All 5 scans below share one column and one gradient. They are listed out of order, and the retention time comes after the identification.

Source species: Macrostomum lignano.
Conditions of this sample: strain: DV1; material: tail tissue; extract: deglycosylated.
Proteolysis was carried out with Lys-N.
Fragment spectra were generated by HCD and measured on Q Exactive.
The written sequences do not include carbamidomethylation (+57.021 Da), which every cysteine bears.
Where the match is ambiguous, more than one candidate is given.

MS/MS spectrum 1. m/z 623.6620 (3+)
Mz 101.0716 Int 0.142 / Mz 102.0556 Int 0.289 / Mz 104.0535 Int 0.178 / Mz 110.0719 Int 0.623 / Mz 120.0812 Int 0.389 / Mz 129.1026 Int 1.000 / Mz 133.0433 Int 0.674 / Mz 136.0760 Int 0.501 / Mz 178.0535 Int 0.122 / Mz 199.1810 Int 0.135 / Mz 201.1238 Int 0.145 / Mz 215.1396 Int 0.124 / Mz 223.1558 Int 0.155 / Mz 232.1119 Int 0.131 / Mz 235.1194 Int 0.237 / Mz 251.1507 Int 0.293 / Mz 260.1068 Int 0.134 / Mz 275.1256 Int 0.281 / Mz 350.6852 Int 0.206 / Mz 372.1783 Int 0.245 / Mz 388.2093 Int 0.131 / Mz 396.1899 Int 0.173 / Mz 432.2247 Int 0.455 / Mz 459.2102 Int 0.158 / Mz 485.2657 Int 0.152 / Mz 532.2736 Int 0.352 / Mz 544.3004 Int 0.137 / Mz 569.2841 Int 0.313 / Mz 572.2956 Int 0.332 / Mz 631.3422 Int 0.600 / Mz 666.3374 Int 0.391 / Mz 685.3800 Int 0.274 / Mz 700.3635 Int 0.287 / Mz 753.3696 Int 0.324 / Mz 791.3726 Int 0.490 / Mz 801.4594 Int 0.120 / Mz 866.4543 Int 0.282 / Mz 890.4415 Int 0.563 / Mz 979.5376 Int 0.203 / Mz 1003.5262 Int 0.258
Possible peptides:
  KSGSTAVCVLISPHHIY (prob. 99%)
Peak identities:
Mz 101.0716 Int 0.142 = unassigned / Mz 102.0556 Int 0.289 = unassigned / Mz 104.0535 Int 0.178 = unassigned / Mz 110.0719 Int 0.623 = immonium H / Mz 120.0812 Int 0.389 = unassigned / Mz 129.1026 Int 1.000 = unassigned / Mz 133.0433 Int 0.674 = immonium C(cam) / Mz 136.0760 Int 0.501 = immonium Y / Mz 178.0535 Int 0.122 = unassigned / Mz 199.1810 Int 0.135 = unassigned / Mz 201.1238 Int 0.145 = internal IS / Mz 215.1396 Int 0.124 = unassigned / Mz 223.1558 Int 0.155 = internal HI-28 / Mz 232.1119 Int 0.131 = internal VC-28 / Mz 235.1194 Int 0.237 = internal PH / Mz 251.1507 Int 0.293 = internal HI / Mz 260.1068 Int 0.134 = internal VC / Mz 275.1256 Int 0.281 = internal HH / Mz 350.6852 Int 0.206 = unassigned / Mz 372.1783 Int 0.245 = internal PHH / Mz 388.2093 Int 0.131 = internal HHI / Mz 396.1899 Int 0.173 = b8^2+ / Mz 432.2247 Int 0.455 = y3 / Mz 459.2102 Int 0.158 = internal SPHH / Mz 485.2657 Int 0.152 = internal PHHI / Mz 532.2736 Int 0.352 = b6 / Mz 544.3004 Int 0.137 = unassigned / Mz 569.2841 Int 0.313 = y4 / Mz 572.2956 Int 0.332 = unassigned / Mz 631.3422 Int 0.600 = b7 / Mz 666.3374 Int 0.391 = y5 / Mz 685.3800 Int 0.274 = unassigned / Mz 700.3635 Int 0.287 = unassigned / Mz 753.3696 Int 0.324 = y6 / Mz 791.3726 Int 0.490 = b8 / Mz 801.4594 Int 0.120 = unassigned / Mz 866.4543 Int 0.282 = y7 / Mz 890.4415 Int 0.563 = b9 / Mz 979.5376 Int 0.203 = y8 / Mz 1003.5262 Int 0.258 = b10
RT: 35.2 min

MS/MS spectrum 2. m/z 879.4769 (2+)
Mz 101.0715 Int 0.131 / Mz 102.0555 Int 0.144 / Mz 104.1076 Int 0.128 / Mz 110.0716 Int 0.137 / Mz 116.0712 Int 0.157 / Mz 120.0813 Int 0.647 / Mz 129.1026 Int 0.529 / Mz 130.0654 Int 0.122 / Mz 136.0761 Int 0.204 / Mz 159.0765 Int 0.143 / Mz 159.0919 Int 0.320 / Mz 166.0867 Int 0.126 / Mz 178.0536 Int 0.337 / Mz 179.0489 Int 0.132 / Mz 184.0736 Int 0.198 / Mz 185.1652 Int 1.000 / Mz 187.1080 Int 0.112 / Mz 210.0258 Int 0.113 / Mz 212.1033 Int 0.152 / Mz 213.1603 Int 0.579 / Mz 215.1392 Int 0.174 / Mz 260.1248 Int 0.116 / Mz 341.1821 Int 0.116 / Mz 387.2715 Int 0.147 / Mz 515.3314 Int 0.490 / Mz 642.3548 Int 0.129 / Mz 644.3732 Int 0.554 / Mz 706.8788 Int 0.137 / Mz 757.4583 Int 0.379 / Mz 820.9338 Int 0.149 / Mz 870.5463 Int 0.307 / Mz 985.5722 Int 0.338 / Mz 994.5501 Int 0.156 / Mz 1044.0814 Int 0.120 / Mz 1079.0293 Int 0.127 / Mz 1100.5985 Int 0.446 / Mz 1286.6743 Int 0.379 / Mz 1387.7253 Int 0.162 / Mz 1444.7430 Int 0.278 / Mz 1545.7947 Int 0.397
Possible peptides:
  VITGTWDDLIEGARVL (prob. 99%)
Peak identities:
Mz 101.0715 Int 0.131 = unassigned / Mz 102.0555 Int 0.144 = immonium E / Mz 104.1076 Int 0.128 = unassigned / Mz 110.0716 Int 0.137 = unassigned / Mz 116.0712 Int 0.157 = unassigned / Mz 120.0813 Int 0.647 = unassigned / Mz 129.1026 Int 0.529 = unassigned / Mz 130.0654 Int 0.122 = unassigned / Mz 136.0761 Int 0.204 = unassigned / Mz 159.0765 Int 0.143 = internal TG / Mz 159.0919 Int 0.320 = immonium W / Mz 166.0867 Int 0.126 = unassigned / Mz 178.0536 Int 0.337 = unassigned / Mz 179.0489 Int 0.132 = unassigned / Mz 184.0736 Int 0.198 = unassigned / Mz 185.1652 Int 1.000 = a2 / Mz 187.1080 Int 0.112 = unassigned / Mz 210.0258 Int 0.113 = unassigned / Mz 212.1033 Int 0.152 = unassigned / Mz 213.1603 Int 0.579 = b2 / Mz 215.1392 Int 0.174 = internal IT / Mz 260.1248 Int 0.116 = internal TGT / Mz 341.1821 Int 0.116 = unassigned / Mz 387.2715 Int 0.147 = y3 / Mz 515.3314 Int 0.490 = y5 / Mz 642.3548 Int 0.129 = unassigned / Mz 644.3732 Int 0.554 = y6 / Mz 706.8788 Int 0.137 = unassigned / Mz 757.4583 Int 0.379 = y7 / Mz 820.9338 Int 0.149 = y15-18^2+ / Mz 870.5463 Int 0.307 = y8 / Mz 985.5722 Int 0.338 = y9 / Mz 994.5501 Int 0.156 = unassigned / Mz 1044.0814 Int 0.120 = unassigned / Mz 1079.0293 Int 0.127 = unassigned / Mz 1100.5985 Int 0.446 = y10 / Mz 1286.6743 Int 0.379 = y11 / Mz 1387.7253 Int 0.162 = y12 / Mz 1444.7430 Int 0.278 = y13 / Mz 1545.7947 Int 0.397 = y14
RT: 59.0 min

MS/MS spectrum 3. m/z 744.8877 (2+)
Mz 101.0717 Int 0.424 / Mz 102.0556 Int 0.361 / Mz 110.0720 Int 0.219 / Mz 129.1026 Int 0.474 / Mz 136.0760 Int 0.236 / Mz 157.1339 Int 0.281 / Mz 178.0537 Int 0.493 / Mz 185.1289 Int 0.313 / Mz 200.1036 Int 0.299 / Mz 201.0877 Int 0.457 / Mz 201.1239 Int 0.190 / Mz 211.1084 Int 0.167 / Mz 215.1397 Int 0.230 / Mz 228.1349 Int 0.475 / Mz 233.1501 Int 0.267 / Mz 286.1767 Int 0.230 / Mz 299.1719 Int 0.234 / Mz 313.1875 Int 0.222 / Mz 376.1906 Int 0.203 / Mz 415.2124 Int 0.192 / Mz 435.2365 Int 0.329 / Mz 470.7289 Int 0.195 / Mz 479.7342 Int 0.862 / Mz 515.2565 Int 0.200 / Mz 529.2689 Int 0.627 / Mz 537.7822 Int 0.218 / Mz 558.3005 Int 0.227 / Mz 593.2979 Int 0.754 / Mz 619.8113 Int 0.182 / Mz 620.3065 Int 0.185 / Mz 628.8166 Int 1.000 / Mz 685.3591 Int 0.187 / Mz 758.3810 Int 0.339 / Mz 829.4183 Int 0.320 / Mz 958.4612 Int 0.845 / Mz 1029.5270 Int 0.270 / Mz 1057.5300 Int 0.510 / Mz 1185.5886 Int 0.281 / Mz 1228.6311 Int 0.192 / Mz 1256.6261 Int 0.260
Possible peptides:
  KRASDAEAEVQALT (prob. 99%)
Peak identities:
Mz 101.0717 Int 0.424 = immonium Q / Mz 102.0556 Int 0.361 = y1-18 / Mz 110.0720 Int 0.219 = unassigned / Mz 129.1026 Int 0.474 = unassigned / Mz 136.0760 Int 0.236 = unassigned / Mz 157.1339 Int 0.281 = internal AL-28 / Mz 178.0537 Int 0.493 = unassigned / Mz 185.1289 Int 0.313 = internal AL / Mz 200.1036 Int 0.299 = internal QA / Mz 201.0877 Int 0.457 = internal AE / Mz 201.1239 Int 0.190 = unassigned / Mz 211.1084 Int 0.167 = unassigned / Mz 215.1397 Int 0.230 = y2-18 / Mz 228.1349 Int 0.475 = internal VQ / Mz 233.1501 Int 0.267 = y2 / Mz 286.1767 Int 0.230 = y3-18 / Mz 299.1719 Int 0.234 = internal VQA / Mz 313.1875 Int 0.222 = internal QAL / Mz 376.1906 Int 0.203 = unassigned / Mz 415.2124 Int 0.192 = b8^2+ / Mz 435.2365 Int 0.329 = unassigned / Mz 470.7289 Int 0.195 = b9-18^2+ / Mz 479.7342 Int 0.862 = b9^2+ / Mz 515.2565 Int 0.200 = unassigned / Mz 529.2689 Int 0.627 = b10^2+ / Mz 537.7822 Int 0.218 = unassigned / Mz 558.3005 Int 0.227 = b5 / Mz 593.2979 Int 0.754 = b11^2+ / Mz 619.8113 Int 0.182 = b12-18^2+ / Mz 620.3065 Int 0.185 = b12-17^2+ / Mz 628.8166 Int 1.000 = b12^2+ / Mz 685.3591 Int 0.187 = b13^2+ / Mz 758.3810 Int 0.339 = b7 / Mz 829.4183 Int 0.320 = b8 / Mz 958.4612 Int 0.845 = b9 / Mz 1029.5270 Int 0.270 = unassigned / Mz 1057.5300 Int 0.510 = b10 / Mz 1185.5886 Int 0.281 = b11 / Mz 1228.6311 Int 0.192 = a12 / Mz 1256.6261 Int 0.260 = b12
RT: 31.1 min

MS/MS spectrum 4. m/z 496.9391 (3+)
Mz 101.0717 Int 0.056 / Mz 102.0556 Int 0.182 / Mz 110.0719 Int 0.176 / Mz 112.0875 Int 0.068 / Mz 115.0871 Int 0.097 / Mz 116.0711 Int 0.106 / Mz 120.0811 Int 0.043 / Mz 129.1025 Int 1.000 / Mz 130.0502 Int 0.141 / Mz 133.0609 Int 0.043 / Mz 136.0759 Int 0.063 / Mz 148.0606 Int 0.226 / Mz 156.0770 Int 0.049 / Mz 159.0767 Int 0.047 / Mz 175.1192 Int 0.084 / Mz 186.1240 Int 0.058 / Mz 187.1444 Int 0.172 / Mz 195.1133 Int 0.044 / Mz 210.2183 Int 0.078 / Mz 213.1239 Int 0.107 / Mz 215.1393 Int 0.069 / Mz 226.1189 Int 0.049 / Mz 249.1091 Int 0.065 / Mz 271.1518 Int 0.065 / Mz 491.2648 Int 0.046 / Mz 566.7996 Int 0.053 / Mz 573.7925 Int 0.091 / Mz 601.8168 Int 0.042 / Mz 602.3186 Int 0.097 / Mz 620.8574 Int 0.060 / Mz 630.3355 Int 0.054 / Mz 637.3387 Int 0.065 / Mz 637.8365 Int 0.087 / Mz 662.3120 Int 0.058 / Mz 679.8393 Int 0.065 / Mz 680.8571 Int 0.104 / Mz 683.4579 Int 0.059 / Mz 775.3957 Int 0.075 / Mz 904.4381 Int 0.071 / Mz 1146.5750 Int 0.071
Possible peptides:
  KTLGGKEIRQETE (prob. 99%)
Peak identities:
Mz 101.0717 Int 0.056 = immonium Q / Mz 102.0556 Int 0.182 = immonium E / Mz 110.0719 Int 0.176 = unassigned / Mz 112.0875 Int 0.068 = immonium R-17 / Mz 115.0871 Int 0.097 = unassigned / Mz 116.0711 Int 0.106 = unassigned / Mz 120.0811 Int 0.043 = unassigned / Mz 129.1025 Int 1.000 = unassigned / Mz 130.0502 Int 0.141 = y1-18 / Mz 133.0609 Int 0.043 = unassigned / Mz 136.0759 Int 0.063 = unassigned / Mz 148.0606 Int 0.226 = y1 / Mz 156.0770 Int 0.049 = unassigned / Mz 159.0767 Int 0.047 = unassigned / Mz 175.1192 Int 0.084 = unassigned / Mz 186.1240 Int 0.058 = unassigned / Mz 187.1444 Int 0.172 = unassigned / Mz 195.1133 Int 0.044 = unassigned / Mz 210.2183 Int 0.078 = unassigned / Mz 213.1239 Int 0.107 = b2-17 / Mz 215.1393 Int 0.069 = unassigned / Mz 226.1189 Int 0.049 = unassigned / Mz 249.1091 Int 0.065 = y2 / Mz 271.1518 Int 0.065 = unassigned / Mz 491.2648 Int 0.046 = prec-17^3+ / Mz 566.7996 Int 0.053 = unassigned / Mz 573.7925 Int 0.091 = y10^2+ / Mz 601.8168 Int 0.042 = unassigned / Mz 602.3186 Int 0.097 = unassigned / Mz 620.8574 Int 0.060 = b11^2+ / Mz 630.3355 Int 0.054 = y11^2+ / Mz 637.3387 Int 0.065 = unassigned / Mz 637.8365 Int 0.087 = unassigned / Mz 662.3120 Int 0.058 = y5 / Mz 679.8393 Int 0.065 = unassigned / Mz 680.8571 Int 0.104 = y12^2+ / Mz 683.4579 Int 0.059 = unassigned / Mz 775.3957 Int 0.075 = y6 / Mz 904.4381 Int 0.071 = y7 / Mz 1146.5750 Int 0.071 = y10
RT: 16.9 min

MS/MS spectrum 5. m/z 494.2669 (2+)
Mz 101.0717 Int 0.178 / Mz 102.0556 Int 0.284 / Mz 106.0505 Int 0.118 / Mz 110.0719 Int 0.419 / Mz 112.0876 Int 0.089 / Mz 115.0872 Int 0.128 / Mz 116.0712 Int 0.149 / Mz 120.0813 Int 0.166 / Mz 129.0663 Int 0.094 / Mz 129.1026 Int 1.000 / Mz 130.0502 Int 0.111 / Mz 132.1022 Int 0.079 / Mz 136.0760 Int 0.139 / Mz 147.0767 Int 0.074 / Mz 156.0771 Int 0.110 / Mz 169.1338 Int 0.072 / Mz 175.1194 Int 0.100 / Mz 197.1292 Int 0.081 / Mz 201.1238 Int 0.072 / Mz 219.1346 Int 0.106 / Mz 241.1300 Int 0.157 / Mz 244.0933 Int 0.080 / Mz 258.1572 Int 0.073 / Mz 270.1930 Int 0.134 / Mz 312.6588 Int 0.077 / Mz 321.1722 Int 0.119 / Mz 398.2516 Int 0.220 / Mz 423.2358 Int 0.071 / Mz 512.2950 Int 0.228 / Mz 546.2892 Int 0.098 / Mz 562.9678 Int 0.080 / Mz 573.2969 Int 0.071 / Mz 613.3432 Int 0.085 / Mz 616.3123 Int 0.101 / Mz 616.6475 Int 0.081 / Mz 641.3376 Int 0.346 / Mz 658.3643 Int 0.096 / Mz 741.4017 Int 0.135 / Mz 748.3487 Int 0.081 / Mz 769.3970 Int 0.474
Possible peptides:
  RLQNEQLS (prob. 99%)
Peak identities:
Mz 101.0717 Int 0.178 = immonium Q / Mz 102.0556 Int 0.284 = immonium E / Mz 106.0505 Int 0.118 = y1 / Mz 110.0719 Int 0.419 = unassigned / Mz 112.0876 Int 0.089 = immonium R-17 / Mz 115.0872 Int 0.128 = unassigned / Mz 116.0712 Int 0.149 = unassigned / Mz 120.0813 Int 0.166 = unassigned / Mz 129.0663 Int 0.094 = unassigned / Mz 129.1026 Int 1.000 = unassigned / Mz 130.0502 Int 0.111 = unassigned / Mz 132.1022 Int 0.079 = unassigned / Mz 136.0760 Int 0.139 = unassigned / Mz 147.0767 Int 0.074 = unassigned / Mz 156.0771 Int 0.110 = unassigned / Mz 169.1338 Int 0.072 = unassigned / Mz 175.1194 Int 0.100 = unassigned / Mz 197.1292 Int 0.081 = unassigned / Mz 201.1238 Int 0.072 = y2-18 / Mz 219.1346 Int 0.106 = y2 / Mz 241.1300 Int 0.157 = unassigned / Mz 244.0933 Int 0.080 = unassigned / Mz 258.1572 Int 0.073 = unassigned / Mz 270.1930 Int 0.134 = b2 / Mz 312.6588 Int 0.077 = b5-17^2+ / Mz 321.1722 Int 0.119 = b5^2+ / Mz 398.2516 Int 0.220 = b3 / Mz 423.2358 Int 0.071 = unassigned / Mz 512.2950 Int 0.228 = b4 / Mz 546.2892 Int 0.098 = unassigned / Mz 562.9678 Int 0.080 = unassigned / Mz 573.2969 Int 0.071 = unassigned / Mz 613.3432 Int 0.085 = a5 / Mz 616.3123 Int 0.101 = unassigned / Mz 616.6475 Int 0.081 = unassigned / Mz 641.3376 Int 0.346 = b5 / Mz 658.3643 Int 0.096 = unassigned / Mz 741.4017 Int 0.135 = a6 / Mz 748.3487 Int 0.081 = unassigned / Mz 769.3970 Int 0.474 = b6
RT: 19.8 min